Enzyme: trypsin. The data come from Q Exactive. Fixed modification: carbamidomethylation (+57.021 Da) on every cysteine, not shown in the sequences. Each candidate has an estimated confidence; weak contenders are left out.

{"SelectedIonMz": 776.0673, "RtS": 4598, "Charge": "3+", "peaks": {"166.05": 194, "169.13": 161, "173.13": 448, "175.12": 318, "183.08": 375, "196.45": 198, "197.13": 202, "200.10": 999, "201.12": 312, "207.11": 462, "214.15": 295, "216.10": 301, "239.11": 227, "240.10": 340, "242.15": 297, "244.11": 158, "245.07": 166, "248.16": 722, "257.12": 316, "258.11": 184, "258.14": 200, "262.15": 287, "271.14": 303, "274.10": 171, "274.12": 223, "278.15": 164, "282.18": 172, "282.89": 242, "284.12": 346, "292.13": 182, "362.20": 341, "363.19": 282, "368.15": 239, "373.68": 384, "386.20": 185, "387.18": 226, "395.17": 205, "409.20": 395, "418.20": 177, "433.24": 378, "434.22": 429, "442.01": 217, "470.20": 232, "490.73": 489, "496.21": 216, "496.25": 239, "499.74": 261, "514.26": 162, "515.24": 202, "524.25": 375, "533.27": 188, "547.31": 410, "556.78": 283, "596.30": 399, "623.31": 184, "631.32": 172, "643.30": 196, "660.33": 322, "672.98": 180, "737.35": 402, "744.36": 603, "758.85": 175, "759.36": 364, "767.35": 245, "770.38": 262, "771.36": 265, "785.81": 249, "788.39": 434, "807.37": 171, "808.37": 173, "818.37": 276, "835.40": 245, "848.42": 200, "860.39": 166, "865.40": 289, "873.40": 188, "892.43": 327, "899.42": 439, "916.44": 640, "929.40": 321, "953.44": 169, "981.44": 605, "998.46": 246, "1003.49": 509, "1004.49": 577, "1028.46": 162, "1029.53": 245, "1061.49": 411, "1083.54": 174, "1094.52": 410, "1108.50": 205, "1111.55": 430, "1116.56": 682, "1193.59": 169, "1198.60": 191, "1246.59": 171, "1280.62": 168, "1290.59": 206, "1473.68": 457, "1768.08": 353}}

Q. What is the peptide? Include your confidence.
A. QLQQEHAYLVSLQQQQQEK
Certainty: 99%
Other candidates: none found

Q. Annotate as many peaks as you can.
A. a2 214.15; b2 242.15; y2-18 258.14; b6-18^2+ 373.68; y3-18 386.20; y3-17 387.18; int QEH 395.17; b7-18^2+ 409.20; b7^2+ 418.20; b8-18^2+ 490.73; b8^2+ 499.74; y4-18 514.26; y4-17 515.24; y5-17 643.30; y5 660.33; precursor-17^3+ 770.38; y6-17 771.36; y6 788.39; b7-17 818.37; b7 835.40; y7-17 899.42; y7 916.44; b8-17 981.44; b8 998.46; y8 1029.53; b9-17 1094.52; b9 1111.55; y9 1116.56; b10-17 1193.59; y10-17 1198.60; b11-17 1280.62